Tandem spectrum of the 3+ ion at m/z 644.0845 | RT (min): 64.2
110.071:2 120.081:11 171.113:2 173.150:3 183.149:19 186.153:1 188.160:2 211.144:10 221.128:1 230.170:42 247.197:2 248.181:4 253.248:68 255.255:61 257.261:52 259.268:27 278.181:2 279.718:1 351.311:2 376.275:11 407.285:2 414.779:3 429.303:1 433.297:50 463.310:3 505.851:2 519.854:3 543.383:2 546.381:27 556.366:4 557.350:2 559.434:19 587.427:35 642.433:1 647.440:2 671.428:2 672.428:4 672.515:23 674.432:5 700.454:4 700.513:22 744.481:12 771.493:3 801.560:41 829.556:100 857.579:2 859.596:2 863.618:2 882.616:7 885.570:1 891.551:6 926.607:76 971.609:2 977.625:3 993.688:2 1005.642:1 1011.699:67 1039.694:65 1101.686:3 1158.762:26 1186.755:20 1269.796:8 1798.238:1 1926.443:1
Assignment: (tmt)-K(tmt)LEPLFTPLGK(tmt) (0.99)
Mods: a TMT 6/10/11-plex tag on the N-terminus, a TMT 6/10/11-plex tag on K1 and a TMT 6/10/11-plex tag on K11
Chemical formula: C84[13C]12H159N16[15N]3O21
Error: +2.3 ppm
Matched intensity: 70%
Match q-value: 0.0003
Source protein: 3-hydroxyisobutyrate dehydrogenase-like 1, mitochondrial (KIW84_070474, A0A9D4VGU5)
Residues: 184-194
Precursor neutral mass: 1929.232 Da
Order taken from the database: T7-P8
Ions assigned: {"376.275": "y1", "433.297": "y2", "546.381": "y3", "744.481": "y5", "891.551": "y6", "1101.686": "y8", "587.427": "b1", "700.513": "b2", "829.556": "b3", "926.607": "b4", "1039.694": "b5", "1186.755": "b6", "1269.796": "b7-H2O", "559.434": "a1", "672.515": "a2", "801.560": "a3", "1011.699": "a5", "1158.762": "a6", "171.113": "int. LG", "183.149": "int. PL-CO", "211.144": "int. PL", "120.081": "Imm-F", "230.170": "intact tag"}

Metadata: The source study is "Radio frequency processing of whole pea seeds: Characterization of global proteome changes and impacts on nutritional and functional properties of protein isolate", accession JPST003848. The sample is from Lathyrus oleraceus subsp. oleraceus. The sample: material: seed protein isolate. The proteins had been digested by trypsin. The mass spectrometer was Q Exactive.